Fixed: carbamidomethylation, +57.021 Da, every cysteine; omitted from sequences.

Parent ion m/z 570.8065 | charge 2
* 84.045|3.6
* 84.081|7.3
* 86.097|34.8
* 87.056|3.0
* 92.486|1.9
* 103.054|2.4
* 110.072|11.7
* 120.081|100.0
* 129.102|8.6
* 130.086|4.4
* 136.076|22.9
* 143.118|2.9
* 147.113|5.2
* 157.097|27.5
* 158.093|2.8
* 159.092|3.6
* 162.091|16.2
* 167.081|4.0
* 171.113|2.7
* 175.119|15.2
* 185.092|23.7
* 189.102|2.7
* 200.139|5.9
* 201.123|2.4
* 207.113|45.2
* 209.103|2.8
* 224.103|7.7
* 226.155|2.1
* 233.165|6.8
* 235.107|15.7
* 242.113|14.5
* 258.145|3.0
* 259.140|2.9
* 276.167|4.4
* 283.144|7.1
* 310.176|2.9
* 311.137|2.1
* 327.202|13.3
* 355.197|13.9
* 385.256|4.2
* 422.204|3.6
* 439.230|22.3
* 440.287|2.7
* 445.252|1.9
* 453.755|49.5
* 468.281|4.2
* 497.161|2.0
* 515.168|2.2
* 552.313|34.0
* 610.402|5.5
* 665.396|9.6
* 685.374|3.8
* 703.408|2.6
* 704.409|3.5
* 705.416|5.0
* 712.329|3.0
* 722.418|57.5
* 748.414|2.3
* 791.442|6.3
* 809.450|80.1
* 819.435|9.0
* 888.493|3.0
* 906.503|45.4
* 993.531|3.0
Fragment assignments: 175.119 [y1+] | 276.167 [y2+] | 439.230 [y3+] | 552.313 [y4+] | 665.396 [y5+] | 722.418 [y6+] | 809.450 [y7+] | 906.503 [y8+] | 453.755 [y8++] | 993.531 [y9+] | 235.107 [b2+] | 158.093 [y1-NH3+] | 259.140 [y2-NH3+] | 422.204 [y3-NH3+] | 704.409 [y6-H2O+] | 791.442 [y7-H2O+] | 888.493 [y8-H2O+] | 207.113 [a2+] | 143.118 [internal GL-CO] | 157.097 [internal SP-CO] | 167.081 [internal SP-H2O] | 171.113 [internal GL] | 185.092 [internal SP] | 224.103 [internal PSG-H2O] | 242.113 [internal PSG] | 258.145 [internal SGL] | 355.197 [internal PSGL] | 468.281 [internal PSGLL] | 86.097 [immonium L/I] | 120.081 [immonium F] | 136.076 [immonium Y]
Candidates, best first:
1. FSPSGLLYTR, probability 0.99
Molecular formula: C53H81N13O15; Calculated monoisotopic mass: 1139.5975 Da; Mass error: +0.8 ppm; Backbone bonds with an ion: 9 of 9; Order not shown by the fragments: none

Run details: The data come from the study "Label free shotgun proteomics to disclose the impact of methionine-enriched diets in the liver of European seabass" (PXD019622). Taxonomy: Dicentrarchus labrax. The sample: material: liver; time: 85 days of feeding. The sample was digested using trypsin. Measured on Q Exactive.